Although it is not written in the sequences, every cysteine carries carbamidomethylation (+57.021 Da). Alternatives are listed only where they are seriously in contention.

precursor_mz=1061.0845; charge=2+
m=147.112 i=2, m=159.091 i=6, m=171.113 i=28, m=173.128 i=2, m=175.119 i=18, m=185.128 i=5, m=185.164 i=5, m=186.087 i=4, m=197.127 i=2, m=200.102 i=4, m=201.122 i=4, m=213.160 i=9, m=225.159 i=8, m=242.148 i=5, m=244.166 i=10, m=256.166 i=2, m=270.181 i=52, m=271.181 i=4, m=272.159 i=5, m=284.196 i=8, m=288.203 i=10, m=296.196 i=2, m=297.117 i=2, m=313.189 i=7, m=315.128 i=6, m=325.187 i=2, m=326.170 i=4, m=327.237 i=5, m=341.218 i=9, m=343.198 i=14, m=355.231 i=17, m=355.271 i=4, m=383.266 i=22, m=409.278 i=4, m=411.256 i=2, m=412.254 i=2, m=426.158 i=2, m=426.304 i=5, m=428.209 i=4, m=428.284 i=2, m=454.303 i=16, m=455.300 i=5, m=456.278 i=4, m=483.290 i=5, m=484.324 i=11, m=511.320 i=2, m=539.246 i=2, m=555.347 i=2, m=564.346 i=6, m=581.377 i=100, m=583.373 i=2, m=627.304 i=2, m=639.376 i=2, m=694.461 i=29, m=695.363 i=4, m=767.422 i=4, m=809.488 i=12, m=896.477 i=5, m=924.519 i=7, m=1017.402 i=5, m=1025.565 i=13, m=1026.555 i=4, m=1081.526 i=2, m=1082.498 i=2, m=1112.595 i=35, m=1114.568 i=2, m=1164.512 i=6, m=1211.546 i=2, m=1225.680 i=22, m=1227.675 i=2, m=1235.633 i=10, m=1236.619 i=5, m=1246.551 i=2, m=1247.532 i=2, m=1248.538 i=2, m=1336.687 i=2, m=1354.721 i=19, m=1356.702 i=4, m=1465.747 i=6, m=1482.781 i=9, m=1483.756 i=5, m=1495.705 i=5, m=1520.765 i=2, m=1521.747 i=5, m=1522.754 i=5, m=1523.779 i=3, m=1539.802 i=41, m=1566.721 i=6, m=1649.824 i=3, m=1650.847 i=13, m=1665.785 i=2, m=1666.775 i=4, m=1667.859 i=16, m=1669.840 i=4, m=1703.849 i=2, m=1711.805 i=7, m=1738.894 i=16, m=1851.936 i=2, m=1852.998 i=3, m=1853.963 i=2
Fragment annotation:
mz,ion
175.119,y1 +R
288.203,y2 +L
484.324,y4 +PV
581.377,y5 +P
694.461,y6 +L
809.488,y7 +D
924.519,y8 +D
1025.565,y9 +T
1112.595,y10 +S
1225.680,y11 +L
1354.721,y12 +E
1482.781,y13 +Q
1539.802,y14 +G
1667.859,y15 +Q
1738.894,y16 +A
171.113,b2 +AV
270.181,b3 +V
383.266,b4 +L
454.303,b5 +A
896.477,b9
1465.747,y13-17
1650.847,y15-17
564.346,b6-18
355.271,a4
173.128,int(LS-28)
185.128,int(LA)
185.164,int(VL-28)
186.087,int(QG)
197.127,int(PV)
200.102,int(AQ)
201.122,int(LS)
213.160,int(VL)
284.196,int(VLA)
297.117,int(GQE-18)
313.189,int(LAQ)
315.128,int(GQE)
326.170,int(DLP)
412.254,int(VLAQ)
Call: AVVLAQGQELSTDDLPPVLR (confidence 99%)
Modified residues: none
Elemental formula: C93H157N25O31
Precursor mass error: +3.2 ppm
Share of listed intensity explained: 69%
Measured neutral mass: 2120.154 Da
Order taken from the database: A1-V2, P17-V18

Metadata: Material from Myxococcus xanthus DK 1622 was analysed. Conditions of this sample: strain: DK1622 derivative. Peptides were produced with trypsin as the protease. Note that the instrument was Q Exactive.